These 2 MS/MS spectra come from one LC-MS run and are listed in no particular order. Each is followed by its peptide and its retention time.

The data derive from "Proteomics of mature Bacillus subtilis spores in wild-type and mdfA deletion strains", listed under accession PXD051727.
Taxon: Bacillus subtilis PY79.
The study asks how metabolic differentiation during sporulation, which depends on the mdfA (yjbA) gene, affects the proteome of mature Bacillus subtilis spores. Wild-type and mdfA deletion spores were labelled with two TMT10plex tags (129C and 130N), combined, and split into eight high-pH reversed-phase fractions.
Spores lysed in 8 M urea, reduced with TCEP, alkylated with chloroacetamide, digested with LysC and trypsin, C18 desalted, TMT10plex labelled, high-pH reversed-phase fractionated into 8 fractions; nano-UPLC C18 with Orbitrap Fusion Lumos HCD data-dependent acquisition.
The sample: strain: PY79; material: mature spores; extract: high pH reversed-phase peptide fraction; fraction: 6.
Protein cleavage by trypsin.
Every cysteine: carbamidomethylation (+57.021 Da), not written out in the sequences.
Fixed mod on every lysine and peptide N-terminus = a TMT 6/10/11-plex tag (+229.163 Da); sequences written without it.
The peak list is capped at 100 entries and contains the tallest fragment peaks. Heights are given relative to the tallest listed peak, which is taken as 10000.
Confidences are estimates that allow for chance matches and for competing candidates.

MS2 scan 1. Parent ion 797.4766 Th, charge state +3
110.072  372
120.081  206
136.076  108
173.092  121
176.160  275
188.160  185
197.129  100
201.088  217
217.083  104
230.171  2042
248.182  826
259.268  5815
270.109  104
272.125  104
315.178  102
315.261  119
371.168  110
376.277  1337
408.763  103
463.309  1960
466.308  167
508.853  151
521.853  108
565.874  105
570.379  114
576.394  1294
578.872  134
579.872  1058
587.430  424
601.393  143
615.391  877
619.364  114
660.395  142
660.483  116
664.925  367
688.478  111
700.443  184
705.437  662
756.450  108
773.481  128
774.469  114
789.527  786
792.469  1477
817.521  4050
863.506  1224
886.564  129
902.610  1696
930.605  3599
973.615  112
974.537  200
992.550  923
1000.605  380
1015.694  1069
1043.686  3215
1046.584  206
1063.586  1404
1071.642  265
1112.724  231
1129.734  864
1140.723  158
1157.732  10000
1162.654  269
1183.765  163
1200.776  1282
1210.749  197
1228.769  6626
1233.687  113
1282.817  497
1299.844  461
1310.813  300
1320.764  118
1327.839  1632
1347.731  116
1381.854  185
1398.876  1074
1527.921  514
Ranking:
* KTELINAVAEASELSK: high
Fragment ions: 376.277 y1, 463.309 y2, 576.394 y3, 705.437 y4, 792.469 y5, 863.506 y6, 992.550 y7, 1063.586 y8, 1162.654 y9, 1233.687 y10, 1347.731 y11, 587.430 b1, 688.478 b2, 817.521 b3, 930.605 b4, 1043.686 b5, 1157.732 b6, 1228.769 b7, 1327.839 b8, 1398.876 b9, 1527.921 b10, 974.537 y7-H2O, 1210.749 b7-H2O, 1310.813 b8-NH3, 1381.854 b9-NH3, 660.483 a2, 789.527 a3, 902.610 a4, 1015.694 a5, 1129.734 a6, 1200.776 a7, 1299.844 a8, 173.092 internal-AE-CO, 201.088 internal-AE, 217.083 internal-SE, 272.125 internal-AEA, 230.171 intact tag
Eluted at 81.9 min

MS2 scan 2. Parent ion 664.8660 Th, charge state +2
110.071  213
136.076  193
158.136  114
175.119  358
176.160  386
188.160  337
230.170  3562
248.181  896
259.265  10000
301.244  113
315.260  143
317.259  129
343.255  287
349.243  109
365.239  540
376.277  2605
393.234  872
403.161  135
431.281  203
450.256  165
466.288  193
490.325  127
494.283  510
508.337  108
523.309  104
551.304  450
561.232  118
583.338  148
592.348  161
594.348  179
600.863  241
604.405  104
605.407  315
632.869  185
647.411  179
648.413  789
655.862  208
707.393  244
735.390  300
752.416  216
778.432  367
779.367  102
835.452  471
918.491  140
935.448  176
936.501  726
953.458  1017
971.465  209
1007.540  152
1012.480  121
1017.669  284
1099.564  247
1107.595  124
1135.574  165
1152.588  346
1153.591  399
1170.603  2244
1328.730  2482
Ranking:
* YTGPSW(diox)K: fairly high
Fragment ions: 376.277 y1, 594.348 y2, 778.432 y4, 835.452 y5, 936.501 y6, 393.234 b1, 494.283 b2, 551.304 b3, 735.390 b5, 953.458 b6, 918.491 y6-H2O, 935.448 b6-H2O, 365.239 a1, 466.288 a2, 523.309 a3, 707.393 a5, 655.862 precursor-H2O++, 1328.730 precursor, 403.161 internal-PSW(diox), 136.076 immonium Y, 230.170 intact tag
Eluted at 33.9 min